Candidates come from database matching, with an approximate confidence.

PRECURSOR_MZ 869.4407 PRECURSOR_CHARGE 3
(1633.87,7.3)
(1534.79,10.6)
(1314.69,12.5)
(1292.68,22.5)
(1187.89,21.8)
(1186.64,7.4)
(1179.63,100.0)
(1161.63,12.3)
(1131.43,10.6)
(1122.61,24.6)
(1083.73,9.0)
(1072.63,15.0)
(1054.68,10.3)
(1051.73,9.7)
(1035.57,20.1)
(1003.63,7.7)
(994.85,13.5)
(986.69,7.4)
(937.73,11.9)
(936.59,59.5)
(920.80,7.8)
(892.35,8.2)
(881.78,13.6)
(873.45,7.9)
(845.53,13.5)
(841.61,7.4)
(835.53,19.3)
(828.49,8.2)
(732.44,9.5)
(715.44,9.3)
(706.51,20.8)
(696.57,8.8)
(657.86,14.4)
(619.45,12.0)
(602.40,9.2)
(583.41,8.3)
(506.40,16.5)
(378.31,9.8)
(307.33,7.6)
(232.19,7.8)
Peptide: AC(cam)NC(cam)LLLKVNQIGSVTESLQAC(cam)K (weak, 50%); else AC(cam)NC(cam)LLLKVNQIGSVTESIQAC(cam)K (weak, 50%)
These differ only by I and L, which have the same mass.
Observed mass: 2605.300 Da
Assignments (best match): 232.19 b2+; 307.33 y2+; 378.31 y3+; 506.40 y4+; 602.40 y5-NH3+ or b5-NH3+; 619.45 y5+ or b5+; 706.51 y6+; 715.44 b6-NH3+; 732.44 b6+; 828.49 b7-NH3+; 835.53 y7+; 845.53 b7+; 881.78 y16++; 936.59 y8+; 937.73 y8+ iso1; 994.85 y18++ or b18++; 1035.57 y9+; 1054.68 b9-H2O+; 1072.63 b9+; 1122.61 y10+; 1131.43 y20++; 1161.63 y11-H2O+; 1179.63 y11+; 1186.64 b10+; 1292.68 y12+; 1314.69 b11+; 1534.79 y14+; 1633.87 y15+

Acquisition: The sample derives from Pogona vitticeps. Protease for the digest: trypsin. The mass spectrometer was Orbitrap Fusion Lumos. Expect fragment mass errors of up to 0.5 m/z.